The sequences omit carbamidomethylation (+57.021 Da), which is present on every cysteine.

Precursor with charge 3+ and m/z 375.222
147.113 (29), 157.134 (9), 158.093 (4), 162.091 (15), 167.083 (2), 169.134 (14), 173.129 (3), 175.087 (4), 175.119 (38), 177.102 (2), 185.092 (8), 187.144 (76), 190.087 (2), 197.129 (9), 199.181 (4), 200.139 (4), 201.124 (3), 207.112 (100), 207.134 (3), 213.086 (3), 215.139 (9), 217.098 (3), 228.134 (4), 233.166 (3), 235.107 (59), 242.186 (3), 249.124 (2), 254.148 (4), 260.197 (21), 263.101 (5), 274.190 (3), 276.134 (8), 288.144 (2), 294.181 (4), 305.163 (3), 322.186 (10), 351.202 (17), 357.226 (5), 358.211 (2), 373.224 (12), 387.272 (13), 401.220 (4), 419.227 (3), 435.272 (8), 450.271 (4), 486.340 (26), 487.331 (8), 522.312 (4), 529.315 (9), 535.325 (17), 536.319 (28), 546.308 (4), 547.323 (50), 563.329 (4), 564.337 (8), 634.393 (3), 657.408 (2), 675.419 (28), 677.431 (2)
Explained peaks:
147.11: y1 +K
294.18: y2 +F
351.20: y3 +G
450.27: y4 +V
547.32: y5 +P
675.42: y6 +K
235.11: b2 +SF
217.10: b2-H2O
207.11: a2
254.15: internal PVG
401.22: internal PVGF
Potential peptides:
  SFTIKPVGFK (confidence 99%)
Elemental formula: C55H86N12O13
Protein match: Integrin beta-3 (ITGB3, P05106)
Taxon: Homo sapiens
Observed mass: 1122.644 Da

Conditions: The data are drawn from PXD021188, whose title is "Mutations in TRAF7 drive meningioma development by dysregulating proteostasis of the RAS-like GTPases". The sample material stems from Homo sapiens. Tryptic digests of meningeal cells; about 3 µg peptides on an Ultimate 3000 RSLCnano with in-house C18 column and 140 min gradient, coupled to a Q Exactive HF; data-dependent top-16 acquisition, positive mode, HCD. Recorded for this sample: material: primary meningeal cells; extract: tryptic digest, total proteome. Digest: trypsin. MS used: Q Exactive HF.